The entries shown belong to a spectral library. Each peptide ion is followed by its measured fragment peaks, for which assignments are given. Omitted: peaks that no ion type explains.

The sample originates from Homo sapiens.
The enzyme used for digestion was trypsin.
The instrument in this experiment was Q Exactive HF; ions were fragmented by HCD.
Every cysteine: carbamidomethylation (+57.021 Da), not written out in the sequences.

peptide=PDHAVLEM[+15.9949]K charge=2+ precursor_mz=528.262
(110.072,38) Imm-H
(129.103,30) y1-H2O
(130.087,11) y1-NH3
(147.114,27) y1
(195.077,10) b2-H2O
(230.154,12) y2-CH4SO
(294.150,11) y2
(350.147,10) b3
(390.227,10) y7-CH4SO++
(421.185,11) b4
(422.229,12) y7++
(496.268,17) precursor-CH4SO++
(519.751,15) precursor-NH3++
(520.250,100) b5
(642.388,11) y6-CH4SO
(706.388,12) y6
Confidence: very high, 99%